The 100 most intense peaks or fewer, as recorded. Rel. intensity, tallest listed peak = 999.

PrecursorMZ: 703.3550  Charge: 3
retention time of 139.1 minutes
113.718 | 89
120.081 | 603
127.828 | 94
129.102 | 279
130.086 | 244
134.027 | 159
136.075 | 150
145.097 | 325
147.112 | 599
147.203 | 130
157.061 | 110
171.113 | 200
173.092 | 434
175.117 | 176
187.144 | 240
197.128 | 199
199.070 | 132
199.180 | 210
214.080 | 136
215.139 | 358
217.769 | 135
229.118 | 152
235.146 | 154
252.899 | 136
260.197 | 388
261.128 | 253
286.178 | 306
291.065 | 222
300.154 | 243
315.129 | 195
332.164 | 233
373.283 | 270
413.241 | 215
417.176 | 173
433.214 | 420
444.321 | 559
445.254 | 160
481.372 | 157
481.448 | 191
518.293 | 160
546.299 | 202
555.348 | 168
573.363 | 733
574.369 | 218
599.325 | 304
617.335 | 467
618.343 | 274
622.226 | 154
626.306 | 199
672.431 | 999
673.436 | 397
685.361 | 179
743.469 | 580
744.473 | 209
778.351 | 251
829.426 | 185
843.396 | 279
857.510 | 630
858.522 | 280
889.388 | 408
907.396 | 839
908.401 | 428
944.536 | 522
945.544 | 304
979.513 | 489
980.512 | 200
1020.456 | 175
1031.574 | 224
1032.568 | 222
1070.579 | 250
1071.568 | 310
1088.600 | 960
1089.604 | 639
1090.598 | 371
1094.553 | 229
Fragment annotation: 129.102 = y1-H2O+ | 130.086 = y1-NH3+ | 145.097 = a2+ | 147.112 = y1+ | 171.113 = internal-IG | 173.092 = b2+ | 187.144 = y3++ | 229.118 = internal-VE | 260.197 = y2+ | 261.128 = internal-LM(+15.99) | 286.178 = b3+ | 291.065 = internal-C(+58.01)E | 300.154 = internal-EIG | 332.164 = internal-ALM(+15.99) | 373.283 = y3+ | 413.241 = internal-VEAL | 433.214 = b4+ | 444.321 = y4+ | 546.299 = b5+ | 555.348 = y5-H2O+ | 573.363 = y5+ | 574.369 = y5+ M+1 | 599.325 = b6-H2O+ | 617.335 = b6+ | 618.343 = b6+ M+1 | 672.431 = y6+ | 673.436 = y6+ M+1 | 743.469 = y7+ | 744.473 = y7+ M+1 | 778.351 = b7+ | 829.426 = y16-H2O++ | 843.396 = b8-CH4SO+ | 857.510 = y8+ | 889.388 = b8-H2O+ | 907.396 = b8+ | 908.401 = b8+ M+1 | 944.536 = y9+ | 945.544 = y9+ M+1 | 1031.574 = y10+ | 1032.568 = y10+ M+1 | 1070.579 = y11-H2O+ | 1071.568 = y11-NH3+ | 1088.600 = y11+ | 1089.604 = y11+ M+1
Proposed peptides:
1. TALM(+15.99)LAC(+58.01)EIGSSNAVEALIK (0.90)
Modified residues: oxidation on M4 and carboxymethylation on C7
Theoretical neutral mass: 2107.0541 Da
Error: -5.2 ppm
Share of listed intensity explained: 73%
Bonds covered: 18 of 19
Source protein: Ankycorbin (RAI14, Q9P0K7)
Residues: 187-206
Species: Homo sapiens
Residues the ladder does not order: T1-A2

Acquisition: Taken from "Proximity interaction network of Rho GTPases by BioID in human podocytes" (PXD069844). Sample: Homo sapiens. Sample conditions: material: immortalized podocytes, streptavidin pulldown. The digesting enzyme was trypsin. The instrument was Orbitrap Fusion.